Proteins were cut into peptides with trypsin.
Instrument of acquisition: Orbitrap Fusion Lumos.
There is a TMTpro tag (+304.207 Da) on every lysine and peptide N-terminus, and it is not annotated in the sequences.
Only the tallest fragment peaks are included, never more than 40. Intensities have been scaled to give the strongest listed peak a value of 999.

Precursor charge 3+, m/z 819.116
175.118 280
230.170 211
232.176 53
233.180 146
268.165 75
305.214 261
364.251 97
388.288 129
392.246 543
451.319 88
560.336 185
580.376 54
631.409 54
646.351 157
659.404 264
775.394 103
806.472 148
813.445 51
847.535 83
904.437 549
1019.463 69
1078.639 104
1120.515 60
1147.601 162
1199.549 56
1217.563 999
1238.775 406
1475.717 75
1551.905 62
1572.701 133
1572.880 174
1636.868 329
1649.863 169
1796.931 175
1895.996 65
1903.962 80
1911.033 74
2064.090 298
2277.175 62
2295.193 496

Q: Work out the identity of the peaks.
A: 175.118 [y1+ +R]; 646.351 [y5+]; 775.394 [y6+ +E]; 904.437 [y7+ +E]; 1019.463 [y8+ +D]; 1120.515 [y9+ +T]; 1217.563 [y10+ +P]; 1649.863 [y11+ +K]; 1796.931 [y12+ +F]; 1895.996 [y13+ +V]; 2064.090 [y15+ +PA]; 392.246 [b1+ +S]; 560.336 [b3+ +PA]; 659.404 [b4+ +V]; 806.472 [b5+ +F]; 1238.775 [b6+ +K]; 1551.905 [b9+ +PTD]; 1911.033 [b12+ +EET]; 1199.549 [y10-H2O+]; 364.251 [a1+]; 631.409 [a4+]; 813.445 [p-NH3+++]; 268.165 [internal PAV]; 580.376 [internal FK]; 847.535 [internal PAVFK]; 305.214 [intact tag]

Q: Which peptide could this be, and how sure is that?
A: SPAVFKPTDEETIQER
Estimated confidence: 0.99